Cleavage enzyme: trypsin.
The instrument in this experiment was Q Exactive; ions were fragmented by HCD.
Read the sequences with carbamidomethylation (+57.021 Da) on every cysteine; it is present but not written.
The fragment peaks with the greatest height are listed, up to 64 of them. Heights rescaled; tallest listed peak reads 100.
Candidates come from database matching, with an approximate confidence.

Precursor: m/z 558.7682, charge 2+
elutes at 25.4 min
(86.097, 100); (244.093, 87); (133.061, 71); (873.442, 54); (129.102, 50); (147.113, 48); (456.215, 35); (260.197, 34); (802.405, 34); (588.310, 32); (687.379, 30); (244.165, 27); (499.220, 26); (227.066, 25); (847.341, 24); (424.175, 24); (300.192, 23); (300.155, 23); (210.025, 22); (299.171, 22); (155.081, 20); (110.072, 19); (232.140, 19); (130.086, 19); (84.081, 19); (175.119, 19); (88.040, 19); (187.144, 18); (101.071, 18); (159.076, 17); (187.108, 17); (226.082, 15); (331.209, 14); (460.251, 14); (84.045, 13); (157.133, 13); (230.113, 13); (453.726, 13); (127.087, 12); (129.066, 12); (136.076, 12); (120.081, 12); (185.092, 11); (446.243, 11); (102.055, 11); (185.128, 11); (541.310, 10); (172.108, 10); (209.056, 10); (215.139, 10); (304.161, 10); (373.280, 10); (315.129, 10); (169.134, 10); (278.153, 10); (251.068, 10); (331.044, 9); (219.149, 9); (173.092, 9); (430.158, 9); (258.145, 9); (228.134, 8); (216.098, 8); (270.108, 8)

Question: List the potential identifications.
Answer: DQADVQEVGR
Confidence: confident, 99%
Close rivals: none

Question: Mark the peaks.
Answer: 84.045 imm(E-H2O), 88.040 a1+, 101.071 imm(Q), 102.055 imm(E), 175.119 y1+, 216.098 a2+, 226.082 b2-H2O+, 227.066 b2-NH3+, 232.140 y2+, 244.093 b2+, 315.129 b3+, 331.209 y3+, 430.158 b4+, 460.251 y4+, 588.310 y5+, 687.379 y6+, 802.405 y7+, 873.442 y8+

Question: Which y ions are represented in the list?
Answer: y1, y2, y3, y4, y5, y6, y7 and y8.

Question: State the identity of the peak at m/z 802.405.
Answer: Assignment for m/z 802.405: y7+, i.e. the last 7 residues (DVQEVGR), charge 1+.